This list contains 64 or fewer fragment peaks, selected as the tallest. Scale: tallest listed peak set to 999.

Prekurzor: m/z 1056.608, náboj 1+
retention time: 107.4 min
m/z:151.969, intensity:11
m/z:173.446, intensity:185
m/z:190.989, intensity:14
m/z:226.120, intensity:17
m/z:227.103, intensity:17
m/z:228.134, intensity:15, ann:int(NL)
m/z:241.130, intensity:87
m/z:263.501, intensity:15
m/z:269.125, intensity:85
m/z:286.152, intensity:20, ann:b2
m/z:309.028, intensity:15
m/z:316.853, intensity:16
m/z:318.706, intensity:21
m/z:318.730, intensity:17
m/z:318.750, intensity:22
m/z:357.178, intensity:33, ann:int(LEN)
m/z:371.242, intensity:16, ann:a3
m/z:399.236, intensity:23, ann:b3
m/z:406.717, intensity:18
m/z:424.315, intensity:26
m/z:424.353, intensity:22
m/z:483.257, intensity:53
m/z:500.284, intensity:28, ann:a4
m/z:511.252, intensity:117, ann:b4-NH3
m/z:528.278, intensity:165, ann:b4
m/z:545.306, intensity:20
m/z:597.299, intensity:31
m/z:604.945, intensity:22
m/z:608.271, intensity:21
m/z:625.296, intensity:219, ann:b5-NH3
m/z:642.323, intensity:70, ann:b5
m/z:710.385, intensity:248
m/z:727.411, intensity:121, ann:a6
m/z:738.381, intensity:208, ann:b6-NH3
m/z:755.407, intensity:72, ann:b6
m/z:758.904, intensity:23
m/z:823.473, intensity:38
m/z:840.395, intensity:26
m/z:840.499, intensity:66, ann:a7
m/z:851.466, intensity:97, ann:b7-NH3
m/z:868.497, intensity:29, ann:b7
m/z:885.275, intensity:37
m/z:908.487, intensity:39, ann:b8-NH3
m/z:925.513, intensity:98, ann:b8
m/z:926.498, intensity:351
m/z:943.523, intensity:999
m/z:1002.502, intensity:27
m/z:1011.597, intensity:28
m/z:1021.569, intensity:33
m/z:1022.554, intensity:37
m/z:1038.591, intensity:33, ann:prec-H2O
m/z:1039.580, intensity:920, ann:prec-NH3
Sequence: RELENLIGI
Probability correct: 0.99
PTMs: none
Chemical formula: C46H81N13O15
Monoisotopic mass: 1055.5975 Da
Protein's organism: Homo sapiens
Precursor neutral mass: 1055.601 Da
Order not fixed by the main ion series: R1-E2

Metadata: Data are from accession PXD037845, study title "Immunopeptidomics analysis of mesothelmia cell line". The biological material was derived from Homo sapiens. Note that the peptides were measured with no protease digestion. Mass spectrometer used: Orbitrap Fusion.